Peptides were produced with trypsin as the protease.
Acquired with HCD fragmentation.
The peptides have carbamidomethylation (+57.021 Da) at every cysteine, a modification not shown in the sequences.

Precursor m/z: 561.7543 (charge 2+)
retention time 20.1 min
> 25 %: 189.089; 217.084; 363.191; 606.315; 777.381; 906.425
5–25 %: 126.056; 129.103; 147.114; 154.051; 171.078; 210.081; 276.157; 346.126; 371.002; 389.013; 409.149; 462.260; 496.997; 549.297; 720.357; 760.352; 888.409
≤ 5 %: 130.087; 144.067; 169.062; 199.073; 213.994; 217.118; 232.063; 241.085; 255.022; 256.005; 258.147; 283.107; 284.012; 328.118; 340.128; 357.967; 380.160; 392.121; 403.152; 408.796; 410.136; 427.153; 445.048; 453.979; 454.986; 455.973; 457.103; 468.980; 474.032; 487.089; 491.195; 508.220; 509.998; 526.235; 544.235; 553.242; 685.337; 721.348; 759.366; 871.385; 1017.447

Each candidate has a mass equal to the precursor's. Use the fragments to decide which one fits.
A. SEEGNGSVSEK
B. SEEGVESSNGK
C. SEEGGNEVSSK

It's A: SEEGNGSVSEK.

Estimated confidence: very strong
Fragment annotation: y9 906.425, a2 189.089, b2 217.084, y8 777.381, y3 363.191, y6 606.315, y9-H2O 888.409, y7 720.357, y4 462.260, y1 147.114, b3 346.126, y5 549.297, y1-H2O 129.103, y2 276.157, y8-NH3 760.352, b2-H2O 199.073, b3-H2O 328.118, y1-NH3 130.087, b4 403.152, y2-H2O 258.147, y8-H2O 759.366, p-NH3++ 553.242